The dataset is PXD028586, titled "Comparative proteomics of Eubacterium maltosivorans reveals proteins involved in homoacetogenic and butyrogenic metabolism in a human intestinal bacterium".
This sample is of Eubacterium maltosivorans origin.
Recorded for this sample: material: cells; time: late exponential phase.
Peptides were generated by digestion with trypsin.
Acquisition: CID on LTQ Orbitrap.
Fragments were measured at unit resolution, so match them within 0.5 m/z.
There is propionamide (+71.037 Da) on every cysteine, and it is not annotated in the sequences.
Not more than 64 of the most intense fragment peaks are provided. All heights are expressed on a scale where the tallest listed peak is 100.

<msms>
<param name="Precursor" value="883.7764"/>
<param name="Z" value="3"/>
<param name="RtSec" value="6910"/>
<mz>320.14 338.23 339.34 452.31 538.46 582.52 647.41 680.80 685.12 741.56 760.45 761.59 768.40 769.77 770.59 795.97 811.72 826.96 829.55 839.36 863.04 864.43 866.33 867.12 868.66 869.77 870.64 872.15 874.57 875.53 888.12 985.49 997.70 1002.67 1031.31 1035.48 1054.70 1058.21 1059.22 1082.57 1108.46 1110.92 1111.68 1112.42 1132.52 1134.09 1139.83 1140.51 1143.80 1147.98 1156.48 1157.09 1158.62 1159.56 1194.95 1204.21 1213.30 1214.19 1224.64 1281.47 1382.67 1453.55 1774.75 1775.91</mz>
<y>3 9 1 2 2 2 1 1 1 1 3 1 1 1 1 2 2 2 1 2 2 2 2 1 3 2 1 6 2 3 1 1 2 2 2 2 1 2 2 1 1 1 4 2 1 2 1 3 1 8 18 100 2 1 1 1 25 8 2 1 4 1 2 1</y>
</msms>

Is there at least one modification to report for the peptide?
No, none.

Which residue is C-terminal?
K, lysine.

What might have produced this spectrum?
  SHLPVIIDPSHATGINWMVESMSK - 99%

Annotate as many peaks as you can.
1111.68 [y9], 1224.64 [y10], 1382.67 [y12], 1774.75 [y16], 1156.48 [y21++], 1213.30 [y22++], 338.23 [b3], 760.45 [b7], 875.53 [b8], 1035.48 [b19++], 320.14 [b3-H2O], 1134.09 [b21-H2O++], 761.59 [b7 isotope], 1775.91 [y16 isotope]

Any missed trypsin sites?
No site was missed.